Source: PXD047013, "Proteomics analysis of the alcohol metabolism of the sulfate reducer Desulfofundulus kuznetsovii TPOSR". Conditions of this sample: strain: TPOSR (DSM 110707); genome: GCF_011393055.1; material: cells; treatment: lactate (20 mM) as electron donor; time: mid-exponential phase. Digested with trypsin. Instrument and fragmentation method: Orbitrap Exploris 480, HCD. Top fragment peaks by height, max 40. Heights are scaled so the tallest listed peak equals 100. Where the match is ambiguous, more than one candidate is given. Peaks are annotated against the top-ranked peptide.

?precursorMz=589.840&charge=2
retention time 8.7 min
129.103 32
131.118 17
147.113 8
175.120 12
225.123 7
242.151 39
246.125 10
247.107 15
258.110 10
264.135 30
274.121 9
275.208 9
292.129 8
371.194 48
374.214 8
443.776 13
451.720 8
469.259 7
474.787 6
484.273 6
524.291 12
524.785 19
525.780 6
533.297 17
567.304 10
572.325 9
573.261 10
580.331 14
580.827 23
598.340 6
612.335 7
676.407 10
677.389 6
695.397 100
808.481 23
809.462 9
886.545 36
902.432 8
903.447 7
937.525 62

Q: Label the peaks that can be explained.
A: 147.11 y1, 598.34 y5, 695.40 y6, 808.48 y7, 937.53 y8, 533.30 y9²⁺, 242.15 b2, 371.19 b3, 484.27 b4, 129.10 y1-H2O, 580.33 y5-H2O, 677.39 y6-H2O, 524.29 y9-H2O²⁺, 524.79 y9-NH3²⁺, 225.12 b2-NH3, 580.83 precursor-H2O²⁺, 258.11 internal QE

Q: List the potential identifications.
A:
  IQELPSHARK (confidence 99%)

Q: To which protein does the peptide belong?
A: Isoprenyl transferase (SAMN02745219_00293, A0A1M6B3B6, Desulfofundulus thermosubterraneus), residues 129 to 138.

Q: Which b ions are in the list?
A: b2, b3 and b4.